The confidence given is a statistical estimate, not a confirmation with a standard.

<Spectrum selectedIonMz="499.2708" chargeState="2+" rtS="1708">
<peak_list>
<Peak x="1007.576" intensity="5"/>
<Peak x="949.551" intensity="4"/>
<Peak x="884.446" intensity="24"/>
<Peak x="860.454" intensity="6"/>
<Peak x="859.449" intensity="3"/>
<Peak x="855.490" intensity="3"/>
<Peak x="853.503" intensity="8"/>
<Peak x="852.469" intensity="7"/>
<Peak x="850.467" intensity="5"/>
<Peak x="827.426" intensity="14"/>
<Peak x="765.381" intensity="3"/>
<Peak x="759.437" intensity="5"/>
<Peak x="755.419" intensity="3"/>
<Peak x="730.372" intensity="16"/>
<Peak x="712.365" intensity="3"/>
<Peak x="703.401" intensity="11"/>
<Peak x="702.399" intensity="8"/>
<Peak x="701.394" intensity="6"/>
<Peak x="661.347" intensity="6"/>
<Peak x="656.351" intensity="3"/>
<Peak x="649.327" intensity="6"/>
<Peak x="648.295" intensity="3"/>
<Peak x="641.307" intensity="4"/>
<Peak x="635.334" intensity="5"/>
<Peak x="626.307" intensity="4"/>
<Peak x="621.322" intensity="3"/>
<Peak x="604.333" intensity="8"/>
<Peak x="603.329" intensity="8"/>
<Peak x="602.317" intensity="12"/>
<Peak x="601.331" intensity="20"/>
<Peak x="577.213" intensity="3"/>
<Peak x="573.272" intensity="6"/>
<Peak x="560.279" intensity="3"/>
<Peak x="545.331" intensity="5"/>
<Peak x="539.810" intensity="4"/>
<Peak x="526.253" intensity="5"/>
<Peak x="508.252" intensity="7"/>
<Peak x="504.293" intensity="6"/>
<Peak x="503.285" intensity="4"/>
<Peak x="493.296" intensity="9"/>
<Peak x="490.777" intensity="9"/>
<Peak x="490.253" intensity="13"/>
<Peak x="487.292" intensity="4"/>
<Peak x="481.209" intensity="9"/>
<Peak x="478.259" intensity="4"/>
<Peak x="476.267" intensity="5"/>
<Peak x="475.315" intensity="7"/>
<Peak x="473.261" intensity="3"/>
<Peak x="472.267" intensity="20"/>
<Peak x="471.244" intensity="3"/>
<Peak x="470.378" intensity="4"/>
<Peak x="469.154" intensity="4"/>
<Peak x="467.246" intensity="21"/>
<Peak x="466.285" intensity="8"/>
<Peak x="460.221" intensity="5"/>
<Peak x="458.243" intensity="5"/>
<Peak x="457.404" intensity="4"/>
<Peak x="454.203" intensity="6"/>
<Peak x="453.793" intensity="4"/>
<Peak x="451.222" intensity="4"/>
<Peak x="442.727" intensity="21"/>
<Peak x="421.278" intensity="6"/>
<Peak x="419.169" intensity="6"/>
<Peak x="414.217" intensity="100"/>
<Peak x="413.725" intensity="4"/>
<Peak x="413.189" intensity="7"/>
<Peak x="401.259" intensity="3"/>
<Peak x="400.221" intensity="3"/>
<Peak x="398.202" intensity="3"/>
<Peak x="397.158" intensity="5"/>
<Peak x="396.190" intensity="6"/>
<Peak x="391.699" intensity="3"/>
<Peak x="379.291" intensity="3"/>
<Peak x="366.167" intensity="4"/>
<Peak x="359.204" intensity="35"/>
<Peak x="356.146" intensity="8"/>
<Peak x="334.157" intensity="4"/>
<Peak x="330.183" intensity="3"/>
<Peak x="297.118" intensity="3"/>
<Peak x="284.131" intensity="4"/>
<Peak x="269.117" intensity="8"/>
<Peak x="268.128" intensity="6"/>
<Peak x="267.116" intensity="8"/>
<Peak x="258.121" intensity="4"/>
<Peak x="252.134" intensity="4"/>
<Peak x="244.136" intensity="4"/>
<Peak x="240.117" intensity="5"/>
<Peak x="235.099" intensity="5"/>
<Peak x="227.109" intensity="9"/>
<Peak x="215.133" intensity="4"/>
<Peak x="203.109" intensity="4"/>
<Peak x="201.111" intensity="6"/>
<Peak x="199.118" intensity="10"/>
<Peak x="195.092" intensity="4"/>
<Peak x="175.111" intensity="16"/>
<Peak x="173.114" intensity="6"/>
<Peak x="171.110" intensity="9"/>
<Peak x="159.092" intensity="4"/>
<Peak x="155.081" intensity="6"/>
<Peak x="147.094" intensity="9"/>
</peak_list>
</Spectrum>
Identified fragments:
414.217  y7++
359.204  y3
884.446  y8
442.727  y8++
601.331  y5
730.372  y6
827.426  y7
171.110  b2
356.146  int PEE
526.253  b5
712.365  y6-H2O
621.322  b6-H2O
Call: LGPEEIPSR
Conf.: 99%
Modified residues: none; Precursor mass error: +3.0 ppm; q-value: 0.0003; Observed mass: 996.527 Da; Order not shown by the fragments: P7-R9

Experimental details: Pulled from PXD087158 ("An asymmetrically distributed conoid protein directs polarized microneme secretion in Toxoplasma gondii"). The biological material was derived from Toxoplasma gondii ME49. Recorded for this sample: extract: streptavidin enrichment of biotinylated proteins, in-gel tryptic digest. Digestion protease: trypsin.